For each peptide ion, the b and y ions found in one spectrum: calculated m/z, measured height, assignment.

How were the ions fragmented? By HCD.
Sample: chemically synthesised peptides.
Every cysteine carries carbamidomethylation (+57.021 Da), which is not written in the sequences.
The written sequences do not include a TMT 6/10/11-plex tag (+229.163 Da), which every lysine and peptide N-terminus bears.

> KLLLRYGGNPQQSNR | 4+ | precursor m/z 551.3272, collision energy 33
1120.513:30 y10
850.025:182 b11++
808.437:182 y14++
751.895:91 y13++
737.469:999 b9++
695.353:91 y12++
680.447:182 b8++
676.730:333 b14+++
638.716:91 b13+++
632.311:242 y5
609.705:363 b12+++
567.019:605 b11+++
524.333:212 b10+++
504.252:818 y4
491.982:575 b9+++
463.844:91 b4++
453.967:61 b8+++
407.302:212 b3++
376.194:333 y3
365.186:696 y6++
361.599:121 b5+++
350.760:121 b2++
294.218:242 b1++
289.162:61 y2
175.119:515 y1

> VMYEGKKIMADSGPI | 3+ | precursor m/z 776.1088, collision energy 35
1160.655:17 y9
1049.586:237 b13++
1021.075:102 b12++
999.544:85 y14++
977.559:203 b11++
934.024:85 y13++
920.046:34 b10++
819.007:68 b8++
787.971:102 y11++
762.465:85 b7++
752.385:119 b4
623.342:68 b3
460.279:169 b2
373.208:17 y4
329.239:423 b1
286.176:136 y3
229.155:999 y2

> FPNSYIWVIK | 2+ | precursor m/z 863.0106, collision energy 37
1349.745:220 b9
1348.783:340 y9
1251.730:30 y8
1236.661:170 b8
1137.593:240 b7
1050.655:70 y6
951.514:420 b6
887.592:190 y5
838.430:400 b5
774.508:619 y4
675.366:190 b4
674.895:10 y9++
588.428:380 y3
588.334:80 b3
489.360:579 y2
474.291:40 b2
377.239:999 b1
376.276:709 y1

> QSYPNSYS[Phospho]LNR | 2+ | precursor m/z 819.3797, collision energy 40
906.452:160 b6
819.420:759 b5
705.377:80 b4
608.324:939 b3
445.261:999 b2
402.246:190 y3
358.229:839 b1
289.162:130 y2
175.119:689 y1

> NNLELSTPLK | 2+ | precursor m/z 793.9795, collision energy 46
900.499:100 b6
887.576:10 y6
813.467:170 b5
774.492:40 y5
700.383:769 b4
687.460:60 y4
586.413:490 y3
571.340:420 b3
489.360:120 y2
458.256:999 b2
376.276:639 y1
344.213:749 b1

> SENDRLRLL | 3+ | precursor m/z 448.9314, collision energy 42
675.315:599 b4
560.288:370 b3
550.804:40 b7++
514.796:60 y8++
514.371:659 y4
472.754:260 b6++
450.275:140 y7++
446.245:999 b2
416.212:689 b5++
401.287:739 y3
393.253:30 y6++
335.740:509 y5++
317.202:799 b1
245.186:160 y2
132.102:400 y1

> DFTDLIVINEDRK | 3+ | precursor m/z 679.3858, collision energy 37
1504.773:72 b11
1443.837:24 y10
1389.746:60 b10
1328.810:36 y9
1215.726:120 y8
1146.661:60 b8
1102.642:265 y7
1033.577:313 b7
1003.573:205 y6
934.508:626 b6
890.489:169 y5
846.480:337 y12++
830.941:48 b12++
821.424:806 b5
776.446:36 y4
772.946:120 y11++
722.422:84 y10++
708.340:999 b4
664.909:481 y9++
647.404:60 y3
608.367:84 y8++
593.313:72 b3
551.825:108 y7++
532.377:120 y2
502.290:84 y6++
492.266:108 b2
445.748:48 y5++
388.727:24 y4++
376.276:277 y1
345.197:385 b1
324.206:265 y3++
266.692:674 y2++

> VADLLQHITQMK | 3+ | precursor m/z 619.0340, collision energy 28
869.529:470 b6
849.507:294 y5
741.471:118 b5
740.413:59 b11++
736.422:940 y4
674.893:118 b10++
670.900:118 y9++
635.375:235 y3
628.387:118 b4
610.864:294 b9++
560.340:646 b8++
515.303:176 b3
507.316:235 y2
503.798:999 b7++
493.786:235 y6++
376.276:176 y1

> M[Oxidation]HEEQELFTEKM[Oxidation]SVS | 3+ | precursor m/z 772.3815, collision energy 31
1289.603:20 b8
1286.686:20 y9
1173.602:120 y8
1142.535:60 b7
1029.451:70 b6
1026.534:150 y7
1012.497:10 b12++
938.979:70 b11++
925.486:80 y6
900.408:30 b5
796.444:80 y5
760.350:20 b10++
695.829:40 b9++
645.305:100 b8++
643.307:40 b3
587.305:10 y8++
571.771:539 b7++
515.229:999 b6++
514.265:40 b2
513.771:10 y7++
450.708:250 b5++
439.186:20 y4
386.678:70 b4++
322.157:30 b3++